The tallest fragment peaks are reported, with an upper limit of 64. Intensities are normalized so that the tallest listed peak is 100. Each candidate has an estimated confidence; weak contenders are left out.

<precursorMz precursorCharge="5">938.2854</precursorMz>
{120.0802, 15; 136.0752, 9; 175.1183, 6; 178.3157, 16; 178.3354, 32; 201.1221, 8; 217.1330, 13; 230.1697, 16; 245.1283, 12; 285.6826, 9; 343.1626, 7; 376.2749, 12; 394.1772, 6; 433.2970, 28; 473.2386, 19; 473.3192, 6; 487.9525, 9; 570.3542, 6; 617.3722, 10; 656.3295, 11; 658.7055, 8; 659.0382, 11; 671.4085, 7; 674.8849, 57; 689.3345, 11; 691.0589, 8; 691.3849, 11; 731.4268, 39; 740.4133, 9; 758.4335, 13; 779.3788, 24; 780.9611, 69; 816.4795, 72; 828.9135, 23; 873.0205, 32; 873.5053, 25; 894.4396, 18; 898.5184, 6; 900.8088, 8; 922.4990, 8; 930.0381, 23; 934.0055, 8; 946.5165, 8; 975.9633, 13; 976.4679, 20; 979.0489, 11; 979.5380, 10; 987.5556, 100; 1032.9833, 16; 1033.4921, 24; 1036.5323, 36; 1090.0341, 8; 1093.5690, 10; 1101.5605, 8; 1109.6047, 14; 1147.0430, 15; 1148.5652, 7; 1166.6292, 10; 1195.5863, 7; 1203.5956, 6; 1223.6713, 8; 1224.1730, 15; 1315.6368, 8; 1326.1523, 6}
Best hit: [TMT6plex]-AAFNSGK[TMT6plex]VDIVAINDPFIDLNYMVYM[Oxidation]FQYDSTHGK[TMT6plex]
Match confidence: low
Not ruled out: [TMT6plex]-AAFNSGK[TMT6plex]VDIVAINDPFIDLNYM[Oxidation]VYMFQYDSTHGK[TMT6plex] [low]
These differ only in where the modification sits.
Fragment annotation for the first candidate:
{120.0802, 15 = immonium F; 136.0752, 9 = immonium Y; 175.1183, 6 = ?; 178.3157, 16 = ?; 178.3354, 32 = ?; 201.1221, 8 = ?; 217.1330, 13 = int. PF-CO; 230.1697, 16 = intact tag; 245.1283, 12 = int. PF; 285.6826, 9 = y3^2+; 343.1626, 7 = int. IND; 376.2749, 12 = y1; 394.1772, 6 = int. YMV; 433.2970, 28 = y2; 473.2386, 19 = int. DPFI; 473.3192, 6 = ?; 487.9525, 9 = ?; 570.3542, 6 = y3; 617.3722, 10 = b8^2+; 656.3295, 11 = y9^2+; 658.7055, 8 = ?; 659.0382, 11 = ?; 671.4085, 7 = y4; 674.8849, 57 = b9^2+; 689.3345, 11 = ?; 691.0589, 8 = ?; 691.3849, 11 = ?; 731.4268, 39 = b10^2+; 740.4133, 9 = ?; 758.4335, 13 = y5; 779.3788, 24 = ?; 780.9611, 69 = b11^2+; 816.4795, 72 = b12^2+; 828.9135, 23 = ?; 873.0205, 32 = b13^2+; 873.5053, 25 = ?; 894.4396, 18 = ?; 898.5184, 6 = ?; 900.8088, 8 = ?; 922.4990, 8 = ?; 930.0381, 23 = b14^2+; 934.0055, 8 = ?; 946.5165, 8 = ?; 975.9633, 13 = ?; 976.4679, 20 = ?; 979.0489, 11 = b15-NH3^2+; 979.5380, 10 = ?; 987.5556, 100 = b15^2+; 1032.9833, 16 = ?; 1033.4921, 24 = ?; 1036.5323, 36 = y7; 1090.0341, 8 = ?; 1093.5690, 10 = ?; 1101.5605, 8 = ?; 1109.6047, 14 = ?; 1147.0430, 15 = ?; 1148.5652, 7 = ?; 1166.6292, 10 = ?; 1195.5863, 7 = ?; 1203.5956, 6 = ?; 1223.6713, 8 = b19^2+; 1224.1730, 15 = b19^2+ isotope; 1315.6368, 8 = ?; 1326.1523, 6 = ?}

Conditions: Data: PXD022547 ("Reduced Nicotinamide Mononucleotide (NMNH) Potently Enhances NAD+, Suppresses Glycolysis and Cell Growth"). Sample: Homo sapiens. Proteins were subjected to digestion with trypsin. Precursors were fragmented using HCD; instrument: Orbitrap Fusion Lumos.